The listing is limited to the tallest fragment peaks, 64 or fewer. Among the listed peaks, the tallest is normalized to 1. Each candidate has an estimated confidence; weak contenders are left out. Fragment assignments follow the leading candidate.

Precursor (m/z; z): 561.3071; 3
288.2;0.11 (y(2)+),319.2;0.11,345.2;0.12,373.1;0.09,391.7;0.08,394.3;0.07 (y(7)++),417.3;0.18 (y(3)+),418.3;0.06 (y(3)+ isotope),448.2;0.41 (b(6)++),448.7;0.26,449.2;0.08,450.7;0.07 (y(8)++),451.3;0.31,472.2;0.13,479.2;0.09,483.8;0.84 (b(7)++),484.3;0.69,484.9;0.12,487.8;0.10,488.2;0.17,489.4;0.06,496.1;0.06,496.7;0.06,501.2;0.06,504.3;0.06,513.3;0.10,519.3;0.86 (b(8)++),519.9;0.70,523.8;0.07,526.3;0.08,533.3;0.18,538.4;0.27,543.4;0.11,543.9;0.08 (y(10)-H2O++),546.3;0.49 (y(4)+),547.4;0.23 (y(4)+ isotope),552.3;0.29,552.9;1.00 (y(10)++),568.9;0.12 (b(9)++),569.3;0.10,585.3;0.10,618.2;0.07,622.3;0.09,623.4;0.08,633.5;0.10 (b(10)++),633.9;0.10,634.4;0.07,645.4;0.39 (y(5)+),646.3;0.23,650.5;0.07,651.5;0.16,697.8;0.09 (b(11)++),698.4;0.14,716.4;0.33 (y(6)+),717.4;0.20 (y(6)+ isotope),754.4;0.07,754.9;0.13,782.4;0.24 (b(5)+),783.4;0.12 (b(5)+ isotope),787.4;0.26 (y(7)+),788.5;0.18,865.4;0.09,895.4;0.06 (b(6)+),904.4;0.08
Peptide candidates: {"[+304.2071]-SADGFLAAVEELR": "99%"}
Mass error: -0.8 ppm
Bond coverage: 8 of 12
Protein: Putative gas vesicle synthesis protein (KY5_6847, A0A291QK97)
Residues: 205-217
Protein's organism: Streptomyces formicae
Order not fixed by the main ion series: S1-D3, G4-F5, L12-R13

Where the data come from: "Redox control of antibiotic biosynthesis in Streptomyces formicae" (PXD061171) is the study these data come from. Sampled organism(s): Streptomyces formicae. The proteins underwent trypsin digestion. Peptides were fragmented with CID and the spectra were recorded on Orbitrap Eclipse. Fragment m/z values are accurate only to about 0.5.